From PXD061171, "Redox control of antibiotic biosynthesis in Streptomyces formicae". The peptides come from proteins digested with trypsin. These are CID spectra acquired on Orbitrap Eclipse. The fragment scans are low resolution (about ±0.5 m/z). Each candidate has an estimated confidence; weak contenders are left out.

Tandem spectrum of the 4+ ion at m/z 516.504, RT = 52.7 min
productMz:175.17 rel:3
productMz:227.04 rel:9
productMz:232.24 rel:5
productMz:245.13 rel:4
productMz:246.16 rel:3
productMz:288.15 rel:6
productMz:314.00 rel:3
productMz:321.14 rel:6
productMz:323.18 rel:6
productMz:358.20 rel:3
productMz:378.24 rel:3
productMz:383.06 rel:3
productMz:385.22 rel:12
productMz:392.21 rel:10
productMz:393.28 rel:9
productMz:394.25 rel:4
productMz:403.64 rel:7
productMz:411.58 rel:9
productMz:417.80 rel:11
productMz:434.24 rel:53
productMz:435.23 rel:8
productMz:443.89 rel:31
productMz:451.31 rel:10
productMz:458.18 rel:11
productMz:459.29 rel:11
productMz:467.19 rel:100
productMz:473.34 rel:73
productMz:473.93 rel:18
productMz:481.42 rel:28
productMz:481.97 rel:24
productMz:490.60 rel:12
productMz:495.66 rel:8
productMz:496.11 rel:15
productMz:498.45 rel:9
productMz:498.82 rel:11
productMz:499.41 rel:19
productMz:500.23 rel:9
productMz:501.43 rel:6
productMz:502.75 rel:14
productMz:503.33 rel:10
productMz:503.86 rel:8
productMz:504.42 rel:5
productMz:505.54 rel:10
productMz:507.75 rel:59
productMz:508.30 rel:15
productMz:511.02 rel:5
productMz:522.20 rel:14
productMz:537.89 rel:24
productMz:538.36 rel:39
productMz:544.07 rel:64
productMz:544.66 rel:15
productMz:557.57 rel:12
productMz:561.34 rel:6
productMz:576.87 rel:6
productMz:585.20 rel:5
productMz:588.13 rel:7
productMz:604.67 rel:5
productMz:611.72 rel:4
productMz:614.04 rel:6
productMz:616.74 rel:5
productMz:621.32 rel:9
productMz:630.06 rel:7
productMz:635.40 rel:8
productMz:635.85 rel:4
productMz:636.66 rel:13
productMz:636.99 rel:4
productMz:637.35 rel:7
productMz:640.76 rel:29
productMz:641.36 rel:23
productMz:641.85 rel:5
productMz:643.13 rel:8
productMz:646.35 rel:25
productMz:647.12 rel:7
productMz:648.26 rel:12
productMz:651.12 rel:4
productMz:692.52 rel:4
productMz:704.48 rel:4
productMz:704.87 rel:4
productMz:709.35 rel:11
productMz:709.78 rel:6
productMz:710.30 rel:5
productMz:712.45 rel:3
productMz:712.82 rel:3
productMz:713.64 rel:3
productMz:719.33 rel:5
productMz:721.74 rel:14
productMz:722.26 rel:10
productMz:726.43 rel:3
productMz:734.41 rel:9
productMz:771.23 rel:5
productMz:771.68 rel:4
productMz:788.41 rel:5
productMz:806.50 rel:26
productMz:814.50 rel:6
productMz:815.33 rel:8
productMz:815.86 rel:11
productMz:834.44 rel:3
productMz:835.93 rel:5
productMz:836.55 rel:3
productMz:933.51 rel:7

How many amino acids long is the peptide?
14 residues long.

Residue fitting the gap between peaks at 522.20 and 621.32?
Subtraction gives 99.12, which matches the residue mass of valine (V) (99.07).

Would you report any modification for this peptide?
Yes, namely a TMTpro tag on the N-terminus and carbamidomethylation on C5.

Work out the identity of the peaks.
175.17: y(1), 522.20: y(4), 621.32: y(5), 734.41: y(6), 640.76: y(10)++, 709.35: y(11)++, 473.34: y(11)+++, 815.86: y(13)++, 544.07: y(13)+++, 434.24: b(1), 646.35: b(3), 392.21: b(4)++, 443.89: b(8)+++, 721.74: b(9)++, 503.33: y(8)++ or a(2), 435.23: b(1) iso1

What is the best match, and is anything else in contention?
[TMTpro]-EPDHC[Carbamidomethyl]DRDLVEFAR (secure)

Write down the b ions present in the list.
b1, b3, b4, b8 and b9.

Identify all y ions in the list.
y1, y4, y5, y6, y10, y11 and y13.

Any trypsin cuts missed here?
Uncut after R7; total 1.

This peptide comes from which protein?
Uncharacterized protein (KY5_6286, A0A291QIJ6), residues 610 to 623.